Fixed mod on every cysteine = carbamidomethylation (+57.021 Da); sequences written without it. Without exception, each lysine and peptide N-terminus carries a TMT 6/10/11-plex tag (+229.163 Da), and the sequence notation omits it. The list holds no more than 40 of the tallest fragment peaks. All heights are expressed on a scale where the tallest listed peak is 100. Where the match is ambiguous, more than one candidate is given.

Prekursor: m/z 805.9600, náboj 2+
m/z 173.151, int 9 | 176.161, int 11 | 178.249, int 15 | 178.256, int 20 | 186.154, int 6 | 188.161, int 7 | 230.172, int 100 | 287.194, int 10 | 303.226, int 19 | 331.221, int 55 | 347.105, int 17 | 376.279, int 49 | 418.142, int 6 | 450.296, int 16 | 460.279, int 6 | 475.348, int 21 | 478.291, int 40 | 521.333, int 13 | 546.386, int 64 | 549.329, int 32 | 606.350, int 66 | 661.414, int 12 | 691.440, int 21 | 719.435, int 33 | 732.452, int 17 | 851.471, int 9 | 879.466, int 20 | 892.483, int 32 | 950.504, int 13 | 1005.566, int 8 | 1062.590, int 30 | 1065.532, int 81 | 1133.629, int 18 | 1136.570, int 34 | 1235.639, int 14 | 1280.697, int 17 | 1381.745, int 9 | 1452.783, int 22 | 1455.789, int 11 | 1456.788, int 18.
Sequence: TFAGICADAVK, probability 0.99
Modifications: only the fixed ones; Chemical formula: C66[13C]8H121N15[15N]2O20S; Monoisotopic mass: 1609.8904 Da; Mass error: +9.4 ppm; Species: Desulfitobacterium hafniense; Stretches of unproven order: none
Fragment ions:
| m/z | ion |
|---|---|
| 376.28 | y1 |
| 475.35 | y2 |
| 546.39 | y3 |
| 661.41 | y4 |
| 732.45 | y5 |
| 892.48 | y6 |
| 1005.57 | y7 |
| 1062.59 | y8 |
| 1133.63 | y9 |
| 1280.70 | y10 |
| 331.22 | b1 |
| 478.29 | b2 |
| 549.33 | b3 |
| 606.35 | b4 |
| 719.44 | b5 |
| 879.47 | b6 |
| 950.50 | b7 |
| 1065.53 | b8 |
| 1136.57 | b9 |
| 1235.64 | b10 |
| 460.28 | b2-18 |
| 303.23 | a1 |
| 450.30 | a2 |
| 521.33 | a3 |
| 691.44 | a5 |
| 851.47 | a6 |
| 347.11 | int. CAD |
| 418.14 | int. CADA |
| 230.17 | tag ion |

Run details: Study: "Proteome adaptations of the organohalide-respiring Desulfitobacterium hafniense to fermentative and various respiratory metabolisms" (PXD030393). Taxonomy: Desulfitobacterium hafniense DCB-2. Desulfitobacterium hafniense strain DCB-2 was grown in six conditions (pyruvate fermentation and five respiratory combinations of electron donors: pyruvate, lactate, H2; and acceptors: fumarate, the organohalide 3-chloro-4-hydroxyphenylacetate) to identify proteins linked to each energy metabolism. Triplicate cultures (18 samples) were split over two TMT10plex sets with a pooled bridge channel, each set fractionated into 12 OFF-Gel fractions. Sample conditions: strain: DCB-2; material: cells; extract: OFF-Gel peptide fraction; fraction: 06. Enzyme: trypsin. Note that the data were acquired on Orbitrap Fusion Lumos with HCD fragmentation.